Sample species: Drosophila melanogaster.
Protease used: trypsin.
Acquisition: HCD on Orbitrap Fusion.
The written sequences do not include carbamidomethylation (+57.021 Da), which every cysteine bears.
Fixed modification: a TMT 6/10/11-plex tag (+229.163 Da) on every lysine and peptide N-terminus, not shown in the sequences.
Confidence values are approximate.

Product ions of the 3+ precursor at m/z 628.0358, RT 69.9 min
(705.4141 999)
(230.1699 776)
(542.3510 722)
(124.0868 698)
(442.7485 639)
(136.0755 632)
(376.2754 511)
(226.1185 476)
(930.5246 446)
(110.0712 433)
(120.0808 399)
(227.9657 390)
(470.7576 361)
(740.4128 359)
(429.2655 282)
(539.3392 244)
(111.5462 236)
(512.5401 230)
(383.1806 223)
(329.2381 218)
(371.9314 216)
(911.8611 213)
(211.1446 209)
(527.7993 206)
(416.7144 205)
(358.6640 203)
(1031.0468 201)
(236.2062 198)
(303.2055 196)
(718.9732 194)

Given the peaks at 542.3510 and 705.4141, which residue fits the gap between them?
gap=163.0631; residue=tyrosine (Y); residue mass=163.0633

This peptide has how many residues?
Number of residues: 12.

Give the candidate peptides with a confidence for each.
QALYPQLVNSYK
Posterior probability: 99%

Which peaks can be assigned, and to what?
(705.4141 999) [b4+]
(230.1699 776) [whole tag]
(542.3510 722) [b3+]
(124.0868 698) [n/a]
(442.7485 639) [n/a]
(136.0755 632) [Imm-Y]
(376.2754 511) [y1+]
(226.1185 476) [n/a]
(930.5246 446) [b6+]
(110.0712 433) [n/a]
(120.0808 399) [n/a]
(227.9657 390) [n/a]
(470.7576 361) [n/a]
(740.4128 359) [y4+]
(429.2655 282) [b2+]
(539.3392 244) [y2+]
(111.5462 236) [n/a]
(512.5401 230) [n/a]
(383.1806 223) [n/a]
(329.2381 218) [n/a]
(371.9314 216) [n/a]
(911.8611 213) [n/a]
(211.1446 209) [n/a]
(527.7993 206) [n/a]
(416.7144 205) [n/a]
(358.6640 203) [n/a]
(1031.0468 201) [n/a]
(236.2062 198) [n/a]
(303.2055 196) [n/a]
(718.9732 194) [n/a]

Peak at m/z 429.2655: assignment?
m/z 429.2655 represents b2+, namely the first 2 residues (QA), charge 1+.